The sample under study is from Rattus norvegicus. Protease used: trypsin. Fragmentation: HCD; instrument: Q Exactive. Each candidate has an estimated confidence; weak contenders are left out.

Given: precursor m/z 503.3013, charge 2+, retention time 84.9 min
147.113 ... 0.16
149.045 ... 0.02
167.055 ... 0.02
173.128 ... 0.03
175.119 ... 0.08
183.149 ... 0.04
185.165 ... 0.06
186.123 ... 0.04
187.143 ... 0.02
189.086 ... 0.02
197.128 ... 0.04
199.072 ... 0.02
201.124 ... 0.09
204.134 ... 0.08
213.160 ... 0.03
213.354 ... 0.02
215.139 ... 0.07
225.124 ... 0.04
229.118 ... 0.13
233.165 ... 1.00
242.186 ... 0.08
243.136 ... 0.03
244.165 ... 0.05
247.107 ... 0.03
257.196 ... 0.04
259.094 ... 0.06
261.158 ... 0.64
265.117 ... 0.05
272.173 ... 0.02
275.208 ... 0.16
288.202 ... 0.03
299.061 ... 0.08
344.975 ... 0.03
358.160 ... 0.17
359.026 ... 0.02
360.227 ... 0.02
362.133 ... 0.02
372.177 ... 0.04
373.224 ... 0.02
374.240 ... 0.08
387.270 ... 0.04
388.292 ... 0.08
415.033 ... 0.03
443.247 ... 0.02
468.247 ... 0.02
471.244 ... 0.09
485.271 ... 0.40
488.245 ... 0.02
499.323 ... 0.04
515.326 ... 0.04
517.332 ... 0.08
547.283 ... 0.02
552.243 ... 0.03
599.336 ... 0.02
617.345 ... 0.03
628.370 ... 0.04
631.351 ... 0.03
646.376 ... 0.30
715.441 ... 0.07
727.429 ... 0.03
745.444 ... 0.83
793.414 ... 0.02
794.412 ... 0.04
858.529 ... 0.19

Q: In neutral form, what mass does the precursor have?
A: 1004.588 Da, which is the difference m/z − 1.00728 multiplied by 2.

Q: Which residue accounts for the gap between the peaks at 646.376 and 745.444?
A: The gap equals 99.068 and corresponds to valine (V), which has a residue mass of 99.068.

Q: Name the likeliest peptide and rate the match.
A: FLVEEKIK [95%]

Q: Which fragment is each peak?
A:
ion	m/z
y1	147.113
int(LV-CO)	185.165
int(VE-CO)	201.124
int(LV)	213.160
int(VE)	229.118
a2	233.165
y2-H2O	242.186
int(EE)	259.094
b2	261.158
int(VEE)	358.160
b3	360.227
y6++	373.224
y3	388.292
int(LVEE)	471.244
y4-H2O	499.323
y4	517.332
y5-H2O	628.370
y5	646.376
y6-H2O	727.429
y6	745.444
y7	858.529

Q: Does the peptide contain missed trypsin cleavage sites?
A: 1: after K6.

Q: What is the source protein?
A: Ubiquitin carboxyl-terminal hydrolase (Usp5, A6ILL7), residues 463 to 470.